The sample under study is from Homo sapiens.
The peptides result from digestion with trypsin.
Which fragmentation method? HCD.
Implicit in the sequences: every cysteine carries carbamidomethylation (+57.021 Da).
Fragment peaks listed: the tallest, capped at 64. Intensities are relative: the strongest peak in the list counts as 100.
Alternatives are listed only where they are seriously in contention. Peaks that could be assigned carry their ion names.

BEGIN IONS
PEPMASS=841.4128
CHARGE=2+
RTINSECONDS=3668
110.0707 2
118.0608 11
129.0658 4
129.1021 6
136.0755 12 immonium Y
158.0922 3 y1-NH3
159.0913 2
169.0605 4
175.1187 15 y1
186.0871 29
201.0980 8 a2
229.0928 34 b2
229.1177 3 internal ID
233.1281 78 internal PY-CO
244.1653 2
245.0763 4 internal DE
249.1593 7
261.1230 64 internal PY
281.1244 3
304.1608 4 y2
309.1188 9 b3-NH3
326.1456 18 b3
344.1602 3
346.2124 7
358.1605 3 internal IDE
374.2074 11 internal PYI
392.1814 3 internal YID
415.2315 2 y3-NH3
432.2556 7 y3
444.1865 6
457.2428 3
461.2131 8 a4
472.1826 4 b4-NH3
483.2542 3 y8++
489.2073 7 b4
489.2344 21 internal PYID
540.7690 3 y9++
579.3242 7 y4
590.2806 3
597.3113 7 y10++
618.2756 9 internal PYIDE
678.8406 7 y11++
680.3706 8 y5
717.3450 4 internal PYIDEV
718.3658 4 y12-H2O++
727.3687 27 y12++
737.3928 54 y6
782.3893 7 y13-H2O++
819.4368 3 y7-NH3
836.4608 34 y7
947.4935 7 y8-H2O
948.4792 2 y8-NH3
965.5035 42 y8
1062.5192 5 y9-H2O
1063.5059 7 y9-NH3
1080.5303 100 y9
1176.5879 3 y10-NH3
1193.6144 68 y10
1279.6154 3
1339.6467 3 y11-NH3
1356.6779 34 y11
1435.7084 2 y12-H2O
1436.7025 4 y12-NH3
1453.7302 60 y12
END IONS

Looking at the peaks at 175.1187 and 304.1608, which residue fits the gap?
A gap of 129.0421 fits glutamate (E), residue mass 129.0426.

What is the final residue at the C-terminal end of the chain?
The residue is arginine (R).

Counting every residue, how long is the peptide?
Number of residues: 14.

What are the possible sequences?
[Carbamyl]-GQPYIDEVGTFKER (high)

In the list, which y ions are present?
y1, y2, y3, y4, y5, y6, y7, y8, y9, y10, y11 and y12.

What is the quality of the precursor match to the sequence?
We calculate m/z 841.4127, so the error is +0.2 ppm.

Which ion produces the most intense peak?
Ion: y9. m/z: 1080.5303. Corresponds to the last 9 residues (DEVGTFKER), charge 1+.